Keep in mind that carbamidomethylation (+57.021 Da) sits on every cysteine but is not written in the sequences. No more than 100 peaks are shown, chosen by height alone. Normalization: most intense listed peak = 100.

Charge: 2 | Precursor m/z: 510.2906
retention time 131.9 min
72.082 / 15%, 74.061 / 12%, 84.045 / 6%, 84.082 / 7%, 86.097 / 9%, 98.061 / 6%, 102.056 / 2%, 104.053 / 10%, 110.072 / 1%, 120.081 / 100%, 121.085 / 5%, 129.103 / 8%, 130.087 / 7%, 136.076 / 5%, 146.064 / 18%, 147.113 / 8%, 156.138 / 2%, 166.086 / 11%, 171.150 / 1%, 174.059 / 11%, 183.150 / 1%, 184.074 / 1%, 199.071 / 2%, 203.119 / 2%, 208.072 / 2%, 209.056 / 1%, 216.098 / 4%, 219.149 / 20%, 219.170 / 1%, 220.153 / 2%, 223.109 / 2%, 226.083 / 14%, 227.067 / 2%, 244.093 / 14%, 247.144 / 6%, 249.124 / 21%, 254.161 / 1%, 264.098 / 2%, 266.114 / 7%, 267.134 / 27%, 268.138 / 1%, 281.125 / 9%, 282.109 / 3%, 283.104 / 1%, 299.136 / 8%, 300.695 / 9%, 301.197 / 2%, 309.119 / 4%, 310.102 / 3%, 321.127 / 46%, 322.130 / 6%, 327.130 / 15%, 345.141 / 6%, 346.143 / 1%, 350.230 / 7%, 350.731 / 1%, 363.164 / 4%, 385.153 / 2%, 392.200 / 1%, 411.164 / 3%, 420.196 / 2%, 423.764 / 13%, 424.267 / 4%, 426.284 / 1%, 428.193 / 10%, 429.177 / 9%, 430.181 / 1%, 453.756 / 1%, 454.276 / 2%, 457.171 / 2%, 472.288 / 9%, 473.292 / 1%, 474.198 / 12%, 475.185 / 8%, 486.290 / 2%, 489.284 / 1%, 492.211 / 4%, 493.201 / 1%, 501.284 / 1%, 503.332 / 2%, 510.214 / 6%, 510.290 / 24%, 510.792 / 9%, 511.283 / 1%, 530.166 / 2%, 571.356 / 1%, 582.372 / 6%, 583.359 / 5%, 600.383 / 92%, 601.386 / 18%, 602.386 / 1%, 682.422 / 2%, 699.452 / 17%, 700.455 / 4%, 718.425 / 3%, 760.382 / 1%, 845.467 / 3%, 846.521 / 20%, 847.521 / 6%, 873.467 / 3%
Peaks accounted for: 72.082 [immonium V] | 84.082 [immonium K-NH3] | 86.097 [immonium L/I] | 104.053 [immonium M] | 120.081 [immonium F] | 121.085 [immonium F iso1] | 129.103 [y(1)-H2O] | 130.087 [y(1)-NH3] | 146.064 [a(1)] | 147.113 [y(1)] | 174.059 [b(1)] | 219.149 [FV-CO internal] | 220.153 [FV-CO internal iso1] | 247.144 [FV internal] | 254.161 [PR internal] | 300.695 [y(5)++] | 301.197 [y(5)++ iso1] | 321.127 [b(2)] | 322.130 [b(2) iso1] | 350.230 [y(6)++] | 350.731 [y(6)++ iso1] | 392.200 [a(3)] | 420.196 [b(3)] | 423.764 [y(7)++] | 424.267 [y(7)++ iso1] | 454.276 [PRSL internal] | 501.284 [prec-H2O++] | 503.332 [y(4)] | 510.290 [prec++] | 510.792 [prec++ iso1] | 582.372 [y(5)-H2O] | 583.359 [y(5)-NH3] | 600.383 [y(5)] | 601.386 [y(5) iso1] | 602.386 [y(5) iso2] | 682.422 [y(6)-NH3] | 699.452 [y(6)] | 700.455 [y(6) iso1] | 760.382 [b(6)] | 845.467 [a(7)] | 846.521 [y(7)] | 847.521 [y(7) iso1] | 873.467 [b(7)]
Interpretation: [Acetyl]-MFVPRSLK (confidence 98%)
Molecular formula: C47H78N12O11S | Source protein: Probable ATP-dependent RNA helicase DDX59 (DDX59, Q5T1V6) | Protein positions: 1-8 | Organism: Homo sapiens | Measured neutral mass: 1018.567 Da | Order taken from the database: R5-S6

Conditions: The biological material was derived from Homo sapiens. Sample details: material: glioblastoma cell line cells. Which fragmentation method? HCD.